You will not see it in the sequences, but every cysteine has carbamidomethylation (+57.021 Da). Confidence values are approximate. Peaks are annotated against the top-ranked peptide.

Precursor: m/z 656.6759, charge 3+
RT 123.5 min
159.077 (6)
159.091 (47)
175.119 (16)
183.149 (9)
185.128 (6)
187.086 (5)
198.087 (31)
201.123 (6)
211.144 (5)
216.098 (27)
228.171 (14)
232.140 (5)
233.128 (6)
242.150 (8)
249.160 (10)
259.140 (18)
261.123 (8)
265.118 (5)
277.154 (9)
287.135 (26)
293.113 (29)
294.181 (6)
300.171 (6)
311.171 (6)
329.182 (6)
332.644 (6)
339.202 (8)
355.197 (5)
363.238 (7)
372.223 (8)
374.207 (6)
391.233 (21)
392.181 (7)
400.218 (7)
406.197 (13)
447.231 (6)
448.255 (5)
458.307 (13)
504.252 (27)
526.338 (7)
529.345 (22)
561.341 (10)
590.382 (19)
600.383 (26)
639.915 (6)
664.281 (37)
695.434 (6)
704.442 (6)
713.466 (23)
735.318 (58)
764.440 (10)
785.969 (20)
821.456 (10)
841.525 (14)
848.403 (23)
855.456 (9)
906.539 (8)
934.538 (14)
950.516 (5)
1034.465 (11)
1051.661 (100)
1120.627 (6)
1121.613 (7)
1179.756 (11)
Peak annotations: 735.318 (y7), 159.091 (imm W), 664.281 (y6), 504.252 (y5), 848.403 (y8), 391.233 (internal PPPV), 175.119 (y1), 934.538 (b9), 561.341 (b6), 821.456 (b8), 906.539 (a9), 294.181 (internal PPV), 447.231 (y4), 374.207 (internal PYL), 332.644 (y6²⁺), 1120.627 (b10), 232.140 (y2)
Matches:
1) LGPPPVPYLWLACGSQGR	almost certain, 99%
Mods: only the fixed ones
Formula: C91H138N24O23S
Theoretical neutral mass: 1967.0087 Da
Precursor mass error: -1.5 ppm
Explained intensity: 33%
Residues whose order the peaks leave open: L1-V6, P7-Y8, S15-Q16
Apparently also in the isolation window: ASGALYEVKPIQLAAGLLR (3+), giving 159.077 (b2), 216.098 (b3), 287.135 (b4), 400.218 (b5), 458.307 (y4), 529.345 (y5), 600.383 (y6), 713.466 (y7), 841.525 (y8), 1051.661 (y10), 1179.756 (y11)

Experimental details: Species listed for the study: Alteromonas macleodii and Ruegeria pomeroyi DSS-3. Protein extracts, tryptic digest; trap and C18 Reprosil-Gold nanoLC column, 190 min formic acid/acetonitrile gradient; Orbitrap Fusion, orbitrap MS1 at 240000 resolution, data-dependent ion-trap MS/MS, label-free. Conditions of this sample: strain: DSS-3; material: cells; medium: glucose + acetate. Digestion: trypsin. The instrument in this experiment was Orbitrap Fusion.